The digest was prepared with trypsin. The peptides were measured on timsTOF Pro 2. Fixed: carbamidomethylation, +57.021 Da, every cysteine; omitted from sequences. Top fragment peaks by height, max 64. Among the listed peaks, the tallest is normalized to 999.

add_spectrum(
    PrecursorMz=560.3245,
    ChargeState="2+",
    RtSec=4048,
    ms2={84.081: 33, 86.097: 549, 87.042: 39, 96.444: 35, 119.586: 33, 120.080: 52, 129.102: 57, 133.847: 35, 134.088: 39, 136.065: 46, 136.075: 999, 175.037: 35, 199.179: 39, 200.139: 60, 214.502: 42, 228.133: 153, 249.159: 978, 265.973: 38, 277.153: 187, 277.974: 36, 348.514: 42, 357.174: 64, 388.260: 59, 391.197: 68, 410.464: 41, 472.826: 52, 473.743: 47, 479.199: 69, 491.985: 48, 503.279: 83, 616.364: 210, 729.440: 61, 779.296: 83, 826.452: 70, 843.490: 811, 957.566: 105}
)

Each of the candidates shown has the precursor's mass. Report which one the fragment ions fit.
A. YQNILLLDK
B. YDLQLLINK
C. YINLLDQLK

(C)
The counts of b and y ions that match are 0 for A, 0 for B and 6 for C.

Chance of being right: 0.99
Peaks accounted for: imm K-17 = 84.08; imm L/I = 86.10; y1-18 = 129.10; imm Y = 136.08; int. IN-28 = 200.14; int. IN = 228.13; a2 = 249.16; b2 = 277.15; int. LDQ = 357.17; b3 = 391.20; y4 = 503.28; y5 = 616.36; y6 = 729.44; y7 = 843.49